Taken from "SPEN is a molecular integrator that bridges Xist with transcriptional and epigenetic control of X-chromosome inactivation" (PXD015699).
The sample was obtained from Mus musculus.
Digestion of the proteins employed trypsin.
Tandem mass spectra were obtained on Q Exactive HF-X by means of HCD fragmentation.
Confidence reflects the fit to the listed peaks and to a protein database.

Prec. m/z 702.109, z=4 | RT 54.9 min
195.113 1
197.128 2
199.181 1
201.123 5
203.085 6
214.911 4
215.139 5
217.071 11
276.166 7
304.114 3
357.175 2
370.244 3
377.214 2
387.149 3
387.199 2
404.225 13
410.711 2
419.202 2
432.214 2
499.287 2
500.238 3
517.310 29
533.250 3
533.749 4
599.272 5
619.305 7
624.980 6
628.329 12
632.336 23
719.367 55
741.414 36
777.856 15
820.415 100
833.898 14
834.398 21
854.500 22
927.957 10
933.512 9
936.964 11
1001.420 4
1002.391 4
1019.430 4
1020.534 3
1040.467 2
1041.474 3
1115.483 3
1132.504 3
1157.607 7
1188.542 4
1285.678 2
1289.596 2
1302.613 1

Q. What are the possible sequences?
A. KLQEEIISSEKQEENSLTSDLQTR
Confidence in the match: almost certain

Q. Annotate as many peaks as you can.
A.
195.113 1 unassigned
197.128 2 internal LT-H2O
199.181 1 unassigned
201.123 5 internal IS
203.085 6 unassigned
214.911 4 unassigned
215.139 5 internal LT
217.071 11 unassigned
276.166 7 y2
304.114 3 internal SSE
357.175 2 internal DLQ
370.244 3 b3
377.214 2 unassigned
387.149 3 internal QEE
387.199 2 y3-NH3
404.225 13 y3
410.711 2 y7++
419.202 2 unassigned
432.214 2 unassigned
499.287 2 b4
500.238 3 internal LQEE
517.310 29 y4
533.250 3 unassigned
533.749 4 unassigned
599.272 5 unassigned
619.305 7 unassigned
624.980 6 b16+++
628.329 12 b5
632.336 23 y5
719.367 55 y6
741.414 36 b6
777.856 15 unassigned
820.415 100 y7
833.898 14 unassigned
834.398 21 unassigned
854.500 22 b7
927.957 10 b16-H2O++
933.512 9 unassigned
936.964 11 b16++
1001.420 4 unassigned
1002.391 4 unassigned
1019.430 4 unassigned
1020.534 3 y9
1040.467 2 unassigned
1041.474 3 unassigned
1115.483 3 unassigned
1132.504 3 unassigned
1157.607 7 b10
1188.542 4 unassigned
1285.678 2 unassigned
1289.596 2 unassigned
1302.613 1 unassigned

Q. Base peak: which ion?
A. m/z 820.415 is assigned as y7, that is, the last 7 residues (TSDLQTR), charge 1+.

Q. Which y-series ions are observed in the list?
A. y2, y3, y4, y5, y6, y7 and y9.

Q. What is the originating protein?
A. Chromatin remodeling regulator CECR2 (Cecr2, E9Q2Z1), residues 209 to 232.